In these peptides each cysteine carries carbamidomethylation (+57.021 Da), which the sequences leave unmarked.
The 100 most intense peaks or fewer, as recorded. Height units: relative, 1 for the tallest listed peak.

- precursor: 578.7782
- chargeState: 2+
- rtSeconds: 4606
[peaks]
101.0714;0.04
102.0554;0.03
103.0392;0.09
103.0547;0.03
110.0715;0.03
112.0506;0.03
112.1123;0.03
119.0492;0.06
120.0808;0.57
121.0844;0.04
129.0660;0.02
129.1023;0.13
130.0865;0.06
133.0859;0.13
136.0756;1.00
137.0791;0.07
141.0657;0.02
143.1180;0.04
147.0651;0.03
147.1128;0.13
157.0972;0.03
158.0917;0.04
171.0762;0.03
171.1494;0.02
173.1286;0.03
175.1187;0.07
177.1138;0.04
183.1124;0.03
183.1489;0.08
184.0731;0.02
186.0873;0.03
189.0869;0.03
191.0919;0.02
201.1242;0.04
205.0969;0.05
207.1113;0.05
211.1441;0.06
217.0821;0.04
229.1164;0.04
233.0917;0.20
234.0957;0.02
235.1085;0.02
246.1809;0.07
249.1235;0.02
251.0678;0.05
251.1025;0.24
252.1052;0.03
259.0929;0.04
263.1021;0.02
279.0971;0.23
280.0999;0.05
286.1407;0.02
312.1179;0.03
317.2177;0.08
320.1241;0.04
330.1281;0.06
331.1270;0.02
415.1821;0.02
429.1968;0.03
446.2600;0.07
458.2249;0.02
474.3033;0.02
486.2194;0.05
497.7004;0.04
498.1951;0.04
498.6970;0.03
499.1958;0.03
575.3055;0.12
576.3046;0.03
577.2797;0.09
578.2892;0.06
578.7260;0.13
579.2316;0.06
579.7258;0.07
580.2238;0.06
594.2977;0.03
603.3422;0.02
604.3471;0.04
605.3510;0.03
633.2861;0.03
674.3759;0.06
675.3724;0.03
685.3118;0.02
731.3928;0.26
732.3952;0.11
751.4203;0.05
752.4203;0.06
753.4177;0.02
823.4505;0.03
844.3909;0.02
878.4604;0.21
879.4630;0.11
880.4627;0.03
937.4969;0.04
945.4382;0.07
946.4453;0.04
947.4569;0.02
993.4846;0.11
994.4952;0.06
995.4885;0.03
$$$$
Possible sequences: {"YDFGVEEAVK": "firm"}
Calculated monoisotopic mass: 1155.5448 Da
Intensity explained: 61%
Bonds covered: 9 of 9
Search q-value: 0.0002
Protein: Ribosomal protein/NADH dehydrogenase domain-containing protein (D9Q98_009667, A0A9D4YSB5)
Location: 64-73
Species: Chlorella vulgaris
Measured neutral mass: 1155.542 Da
Assignments: imm(E) 102.0554, imm(F) 120.0808, imm(F) isotope 121.0844, y1-H2O 129.1023, y1-NH3 130.0865, imm(Y) 136.0756, imm(Y) isotope 137.0791, y1 147.1128, internal GV 157.0972, internal VE-CO 201.1242, internal FG 205.0969, internal VE 229.1164, internal DF-CO 235.1085, y2 246.1809, a2 251.1025, a2 isotope 252.1052, internal EE 259.0929, internal DF 263.1021, b2 279.0971, b2 isotope 280.0999, internal GVE 286.1407, internal EEA-H2O 312.1179, y3 317.2177, internal DFG 320.1241, internal EEA 330.1281, internal GVEE 415.1821, internal VEEA 429.1968, y4 446.2600, y5 575.3055, y5 isotope 576.3046, y6 674.3759, y7 731.3928, y7 isotope 732.3952, y8 878.4604, y8 isotope 879.4630, y8 2nd isotope 880.4627, y9 993.4846, y9 isotope 994.4952

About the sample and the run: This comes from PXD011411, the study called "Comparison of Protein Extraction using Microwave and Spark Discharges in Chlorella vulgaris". Species sampled: Chlorella vulgaris. The sample: material: whole cells; treatment: spark discharge; extract: pellet; time: directly processed. The protease here was trypsin. The instrument was Q Exactive, and the fragmentation method was HCD.